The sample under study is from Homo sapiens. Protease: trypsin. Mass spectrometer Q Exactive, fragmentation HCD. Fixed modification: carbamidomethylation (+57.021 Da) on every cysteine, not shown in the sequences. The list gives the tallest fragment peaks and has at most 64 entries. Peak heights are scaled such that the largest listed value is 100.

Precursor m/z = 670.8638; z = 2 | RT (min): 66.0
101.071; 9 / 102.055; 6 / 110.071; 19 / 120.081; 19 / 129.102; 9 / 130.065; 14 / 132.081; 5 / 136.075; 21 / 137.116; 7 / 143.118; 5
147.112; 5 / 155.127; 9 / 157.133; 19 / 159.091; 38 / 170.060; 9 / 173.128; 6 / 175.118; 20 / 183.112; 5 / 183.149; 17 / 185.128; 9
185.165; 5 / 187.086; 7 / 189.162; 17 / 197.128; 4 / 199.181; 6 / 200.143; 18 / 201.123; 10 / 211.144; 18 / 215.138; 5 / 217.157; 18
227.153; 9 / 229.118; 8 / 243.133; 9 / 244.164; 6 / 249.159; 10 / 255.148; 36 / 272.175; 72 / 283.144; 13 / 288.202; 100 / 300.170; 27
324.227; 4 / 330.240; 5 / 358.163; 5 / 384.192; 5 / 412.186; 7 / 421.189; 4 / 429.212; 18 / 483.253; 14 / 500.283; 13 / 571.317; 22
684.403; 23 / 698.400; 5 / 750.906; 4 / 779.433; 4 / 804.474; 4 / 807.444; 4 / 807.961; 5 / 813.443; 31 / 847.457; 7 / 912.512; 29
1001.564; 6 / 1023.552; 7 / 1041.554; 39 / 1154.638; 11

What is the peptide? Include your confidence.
{"WLEVEIAPDIR": "very high"}

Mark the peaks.
288.202	y(2)
272.175	a(2)
1041.554	y(9)
159.091	imm(W)
813.443	y(7)
912.512	y(8)
300.170	b(2)
684.403	y(6)
571.317	y(5)
175.118	y(1)
157.133	int(IA-CO)
429.212	b(3)
483.253	y(4)-NH3
500.283	y(4)
1154.638	y(10)
201.123	int(EV-CO)
243.133	int(LE)
185.128	int(IA)
229.118	int(EV)
1023.552	y(9)-H2O
102.055	imm(E)
215.138	int(LE-CO)

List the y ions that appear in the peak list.
y1, y2, y4, y5, y6, y7, y8, y9 and y10.